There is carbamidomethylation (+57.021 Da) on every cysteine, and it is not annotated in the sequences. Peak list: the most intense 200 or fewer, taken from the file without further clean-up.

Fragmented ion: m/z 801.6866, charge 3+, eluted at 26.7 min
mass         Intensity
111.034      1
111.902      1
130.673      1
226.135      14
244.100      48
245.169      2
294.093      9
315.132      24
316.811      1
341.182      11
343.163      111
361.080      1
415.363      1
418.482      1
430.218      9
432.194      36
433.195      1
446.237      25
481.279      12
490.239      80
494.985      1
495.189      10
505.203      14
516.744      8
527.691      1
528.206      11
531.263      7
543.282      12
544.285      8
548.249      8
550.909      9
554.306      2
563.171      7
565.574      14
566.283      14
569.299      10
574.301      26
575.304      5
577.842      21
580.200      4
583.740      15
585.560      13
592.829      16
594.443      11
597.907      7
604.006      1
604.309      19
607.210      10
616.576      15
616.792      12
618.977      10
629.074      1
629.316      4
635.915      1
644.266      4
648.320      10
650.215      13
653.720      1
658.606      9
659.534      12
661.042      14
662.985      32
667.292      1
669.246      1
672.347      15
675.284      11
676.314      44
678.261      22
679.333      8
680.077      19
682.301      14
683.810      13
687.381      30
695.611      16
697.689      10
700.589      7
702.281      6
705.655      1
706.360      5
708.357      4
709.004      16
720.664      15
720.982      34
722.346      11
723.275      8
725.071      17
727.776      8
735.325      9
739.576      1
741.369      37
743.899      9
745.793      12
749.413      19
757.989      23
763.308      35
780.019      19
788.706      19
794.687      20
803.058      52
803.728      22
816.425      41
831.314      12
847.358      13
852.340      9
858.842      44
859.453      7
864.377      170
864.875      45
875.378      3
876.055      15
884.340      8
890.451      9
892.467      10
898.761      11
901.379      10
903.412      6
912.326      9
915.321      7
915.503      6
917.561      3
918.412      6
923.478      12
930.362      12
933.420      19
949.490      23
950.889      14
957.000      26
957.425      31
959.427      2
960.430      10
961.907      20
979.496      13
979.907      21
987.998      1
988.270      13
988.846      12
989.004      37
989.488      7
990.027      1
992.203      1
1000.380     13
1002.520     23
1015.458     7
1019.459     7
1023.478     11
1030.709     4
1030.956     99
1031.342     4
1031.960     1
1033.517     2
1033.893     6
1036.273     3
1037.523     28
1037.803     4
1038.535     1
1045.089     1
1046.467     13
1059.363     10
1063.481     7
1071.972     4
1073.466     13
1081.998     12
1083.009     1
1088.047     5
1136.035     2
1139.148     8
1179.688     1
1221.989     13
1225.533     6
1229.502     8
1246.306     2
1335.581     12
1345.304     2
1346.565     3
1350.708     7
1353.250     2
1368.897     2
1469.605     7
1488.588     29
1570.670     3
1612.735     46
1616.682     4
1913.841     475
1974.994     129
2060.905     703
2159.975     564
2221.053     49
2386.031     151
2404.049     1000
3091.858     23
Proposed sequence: DQVFWDGEDHGDSVELQGQNK, 99%
Modified residues: none
Formula: C102H147N29O39
Error: -1.3 ppm
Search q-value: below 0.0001
Precursor neutral mass: 2402.038 Da
Peak annotations:
446.237: y4
574.301: y5 +Q
687.381: y6 +L
816.425: y7 +E
915.503: y8 +V
1002.520: y9 +S
1612.735: y15
864.377: y16^2+ +D
1913.841: y17 +W
957.425: y17^2+
2060.905: y18 +F
1030.956: y18^2+
2159.975: y19 +V
720.664: y19^3+
343.163: b3 +DQV
490.239: b4 +F
676.314: b5 +W
1229.502: b10
1488.588: b13 +GDS
858.842: b15^2+ +VE
1071.972: b19^2+
648.320: a5
548.249: int. VFWD
575.304: y5 isotope
864.875: y16^2+ isotope

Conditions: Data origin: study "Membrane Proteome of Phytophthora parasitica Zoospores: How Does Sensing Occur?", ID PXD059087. Species of origin: Phytophthora nicotianae. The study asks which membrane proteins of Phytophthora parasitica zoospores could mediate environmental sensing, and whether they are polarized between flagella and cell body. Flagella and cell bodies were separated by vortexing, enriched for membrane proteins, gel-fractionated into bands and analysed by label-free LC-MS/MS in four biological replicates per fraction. The sample: material: zoospore flagella membrane fraction; time: zoospore stage; medium: V8 liquid medium, then 2% water agar for 7 days, zoospores released in water; extract: membrane-enriched (Mem-PER), SDS-PAGE gel band in-gel tryptic digest. The proteins had been digested by trypsin. Spectrometer: timsTOF Pro.